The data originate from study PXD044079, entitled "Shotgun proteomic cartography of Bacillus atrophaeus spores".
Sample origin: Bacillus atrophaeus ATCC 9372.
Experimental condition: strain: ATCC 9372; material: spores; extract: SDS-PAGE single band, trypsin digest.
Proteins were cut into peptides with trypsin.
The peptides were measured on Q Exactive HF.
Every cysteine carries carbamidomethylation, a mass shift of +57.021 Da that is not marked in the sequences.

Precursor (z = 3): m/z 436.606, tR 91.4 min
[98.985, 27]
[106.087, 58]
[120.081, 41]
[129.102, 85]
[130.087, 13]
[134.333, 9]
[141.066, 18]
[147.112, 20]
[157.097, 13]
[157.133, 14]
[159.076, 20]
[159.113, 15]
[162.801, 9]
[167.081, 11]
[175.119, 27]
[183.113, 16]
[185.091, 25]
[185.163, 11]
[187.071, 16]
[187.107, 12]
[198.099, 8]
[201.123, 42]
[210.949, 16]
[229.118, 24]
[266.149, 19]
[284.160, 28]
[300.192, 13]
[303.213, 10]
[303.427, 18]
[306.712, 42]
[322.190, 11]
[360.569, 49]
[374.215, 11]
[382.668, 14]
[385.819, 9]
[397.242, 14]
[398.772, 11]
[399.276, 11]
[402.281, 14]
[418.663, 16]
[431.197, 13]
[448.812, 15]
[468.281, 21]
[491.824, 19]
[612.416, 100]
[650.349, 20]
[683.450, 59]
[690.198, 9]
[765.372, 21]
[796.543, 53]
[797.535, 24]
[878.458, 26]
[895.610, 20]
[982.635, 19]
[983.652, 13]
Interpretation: IDPSVLAPLVKR [99%]
Mods: none; Calculated mass: 1306.7973 Da; Organism: Bacillus atrophaeus; Neutral mass: 1306.796 Da; Order taken from the database: I1-D2, P8-L9
Fragment matches:
- y1, 175.119
- y2, 303.213
- y3, 402.281
- y5, 612.416
- y5^2, 306.712
- y6, 683.450
- y7, 796.543
- y7^2, 398.772
- y8, 895.610
- y9, 982.635
- y9^2, 491.824
- y10^3, 360.569
- b2, 229.118
- a2, 201.123
- int(PSV-H2O), 266.149
- int(PSV), 284.160
- int(SVL), 300.192
- int(PSVL), 397.242
- int(PSVLA), 468.281
- y7^2 iso1, 399.276